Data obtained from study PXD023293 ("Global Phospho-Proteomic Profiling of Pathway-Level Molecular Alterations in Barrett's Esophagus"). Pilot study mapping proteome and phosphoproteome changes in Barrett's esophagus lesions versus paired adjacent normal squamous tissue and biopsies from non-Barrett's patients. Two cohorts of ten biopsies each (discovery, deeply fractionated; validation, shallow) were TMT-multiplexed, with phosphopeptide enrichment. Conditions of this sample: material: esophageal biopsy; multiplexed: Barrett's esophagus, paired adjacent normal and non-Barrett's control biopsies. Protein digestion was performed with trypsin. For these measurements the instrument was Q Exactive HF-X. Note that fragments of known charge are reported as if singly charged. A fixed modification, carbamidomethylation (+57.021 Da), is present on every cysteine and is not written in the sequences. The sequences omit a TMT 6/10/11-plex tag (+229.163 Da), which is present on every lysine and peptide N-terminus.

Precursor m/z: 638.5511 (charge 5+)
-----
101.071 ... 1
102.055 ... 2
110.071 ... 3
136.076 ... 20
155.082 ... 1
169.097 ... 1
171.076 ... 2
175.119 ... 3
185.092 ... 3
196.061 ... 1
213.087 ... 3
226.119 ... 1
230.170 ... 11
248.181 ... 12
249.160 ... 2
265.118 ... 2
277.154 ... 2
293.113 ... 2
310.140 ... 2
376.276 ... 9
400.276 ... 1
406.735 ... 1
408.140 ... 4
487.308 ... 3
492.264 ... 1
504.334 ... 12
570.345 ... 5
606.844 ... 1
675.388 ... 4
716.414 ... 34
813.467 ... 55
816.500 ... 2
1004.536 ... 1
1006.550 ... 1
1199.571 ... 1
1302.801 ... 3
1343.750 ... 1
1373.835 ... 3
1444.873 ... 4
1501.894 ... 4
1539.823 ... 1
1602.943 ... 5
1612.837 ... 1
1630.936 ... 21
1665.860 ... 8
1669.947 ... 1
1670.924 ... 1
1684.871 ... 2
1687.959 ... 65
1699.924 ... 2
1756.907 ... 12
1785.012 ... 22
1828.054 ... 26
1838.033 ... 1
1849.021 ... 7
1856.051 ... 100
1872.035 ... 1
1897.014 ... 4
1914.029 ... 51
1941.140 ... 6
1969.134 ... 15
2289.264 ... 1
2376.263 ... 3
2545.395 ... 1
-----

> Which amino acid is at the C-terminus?
That is lysine (K).

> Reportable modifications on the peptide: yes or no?
No reportable modification.

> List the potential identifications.
KNDKEAAGEGPALYEDPPDQK
Confidence: very strong, 99%

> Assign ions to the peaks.
imm(Q) at 101.071 | imm(E) at 102.055 | imm(Y) at 136.076 | GP internal at 155.082 | PA internal at 169.097 | DP-CO internal at 185.092 | DP internal at 213.087 | GPA internal at 226.119 | tag ion at 230.170 | LY-CO internal at 249.160 | YE-CO internal at 265.118 | LY internal at 277.154 | YE internal at 293.113 | DPP internal at 310.140 | y1 at 376.276 | YED internal at 408.140 | y2-NH3 at 487.308 | y2 at 504.334 | y4 at 716.414 | y5 at 813.467 | b3 at 816.500 | b5 at 1302.801 | b6 at 1373.835 | b7 at 1444.873 | b8 at 1501.894 | a9 at 1602.943 | b9 at 1630.936 | b10-H2O at 1669.947 | b10-NH3 at 1670.924 | b10 at 1687.959 | b11 at 1785.012 | a12 at 1828.054 | b12-H2O at 1838.033 | b12 at 1856.051 | a13 at 1941.140 | b13 at 1969.134 | b16 at 2376.263

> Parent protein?
DNA repair nuclease/redox regulator APEX1 (APEX1, P27695), residues 32 to 52.

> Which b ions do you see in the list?
b3, b5, b6, b7, b8, b9, b10, b11, b12, b13 and b16.

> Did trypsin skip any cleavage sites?
2 missed, following K1 and K4.